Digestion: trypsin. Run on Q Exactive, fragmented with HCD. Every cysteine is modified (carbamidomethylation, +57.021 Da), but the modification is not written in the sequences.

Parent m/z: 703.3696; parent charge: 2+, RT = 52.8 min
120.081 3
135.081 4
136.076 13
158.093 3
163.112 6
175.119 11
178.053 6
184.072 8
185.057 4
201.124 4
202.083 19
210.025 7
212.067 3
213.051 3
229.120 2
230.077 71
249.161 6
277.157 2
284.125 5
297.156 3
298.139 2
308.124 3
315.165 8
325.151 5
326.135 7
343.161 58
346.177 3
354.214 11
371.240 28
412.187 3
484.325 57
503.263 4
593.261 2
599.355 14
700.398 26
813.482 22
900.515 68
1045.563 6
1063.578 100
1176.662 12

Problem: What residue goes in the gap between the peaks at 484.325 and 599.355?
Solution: For a gap of 115.030, the match is aspartate (D), with residue mass 115.027.

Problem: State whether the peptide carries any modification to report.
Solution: The answer is no.

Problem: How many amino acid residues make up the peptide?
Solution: Residue count: 12.

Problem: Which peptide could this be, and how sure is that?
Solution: NDIYSLTDIPVR [secure]

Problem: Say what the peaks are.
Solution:
- 175.119: y_1
- 371.240: y_3
- 484.325: y_4
- 599.355: y_5
- 700.398: y_6
- 813.482: y_7
- 900.515: y_8
- 1063.578: y_9
- 1176.662: y_10
- 230.077: b_2
- 343.161: b_3
- 593.261: b_5
- 158.093: y_1-NH3
- 354.214: y_3-NH3
- 1045.563: y_9-H2O
- 212.067: b_2-H2O
- 213.051: b_2-NH3
- 325.151: b_3-H2O
- 326.135: b_3-NH3
- 202.083: a_2
- 315.165: a_3
- 201.124: int SL
- 229.120: int DI
- 249.161: int IY-CO
- 277.157: int IY
- 136.076: imm(Y)

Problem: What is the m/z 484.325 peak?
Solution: mz=484.325; ion=y_4; description=the last 4 residues (IPVR), charge 1+